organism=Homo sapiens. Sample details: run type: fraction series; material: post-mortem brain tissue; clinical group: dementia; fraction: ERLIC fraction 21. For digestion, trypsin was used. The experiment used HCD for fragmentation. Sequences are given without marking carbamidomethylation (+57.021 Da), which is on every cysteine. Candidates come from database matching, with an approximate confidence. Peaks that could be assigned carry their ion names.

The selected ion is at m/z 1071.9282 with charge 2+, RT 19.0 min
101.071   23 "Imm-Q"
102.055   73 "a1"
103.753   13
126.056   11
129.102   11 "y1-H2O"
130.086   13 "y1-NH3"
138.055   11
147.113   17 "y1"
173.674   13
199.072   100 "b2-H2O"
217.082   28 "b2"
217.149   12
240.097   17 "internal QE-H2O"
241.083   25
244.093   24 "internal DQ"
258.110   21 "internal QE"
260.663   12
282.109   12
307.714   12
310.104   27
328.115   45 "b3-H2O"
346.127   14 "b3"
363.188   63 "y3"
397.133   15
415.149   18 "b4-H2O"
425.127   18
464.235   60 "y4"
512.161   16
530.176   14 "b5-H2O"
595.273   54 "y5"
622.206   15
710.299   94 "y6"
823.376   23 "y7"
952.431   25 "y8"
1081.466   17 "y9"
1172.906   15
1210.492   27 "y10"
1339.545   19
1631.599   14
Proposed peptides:
1. ESESDQEQEEEIDMTSEK, 0.99
Formula: C83H131N21O43S
Calculated monoisotopic mass: 2141.8430 Da
Bonds covered: 11 of 17
Organism: Homo sapiens